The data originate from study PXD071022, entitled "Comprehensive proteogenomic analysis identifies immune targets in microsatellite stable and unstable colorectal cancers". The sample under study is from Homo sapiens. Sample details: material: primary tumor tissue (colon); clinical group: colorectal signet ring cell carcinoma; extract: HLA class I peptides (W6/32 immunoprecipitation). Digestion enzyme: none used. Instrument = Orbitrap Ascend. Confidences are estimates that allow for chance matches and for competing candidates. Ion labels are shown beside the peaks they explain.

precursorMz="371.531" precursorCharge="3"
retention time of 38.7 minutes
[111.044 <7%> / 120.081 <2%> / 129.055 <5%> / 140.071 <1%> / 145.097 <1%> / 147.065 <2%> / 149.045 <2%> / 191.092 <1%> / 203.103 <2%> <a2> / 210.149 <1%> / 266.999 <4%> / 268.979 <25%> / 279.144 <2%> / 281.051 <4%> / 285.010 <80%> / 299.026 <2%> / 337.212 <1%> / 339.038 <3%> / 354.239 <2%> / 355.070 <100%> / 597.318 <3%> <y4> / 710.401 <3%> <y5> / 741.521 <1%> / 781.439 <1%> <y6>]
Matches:
#1 TETALYRKM: strong
Modified residues: none | Molecular formula: C48H81N13O15S | Theoretical neutral mass: 1111.5696 Da | Intensity explained: 4% | Bonds covered: 3 of 8 | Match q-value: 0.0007 | Protein: Peptidyl-prolyl cis-trans isomerase FKBP8 (FKBP8, Q14318) | Species: Homo sapiens | Residues the ladder does not order: T1-T3, Y6-M9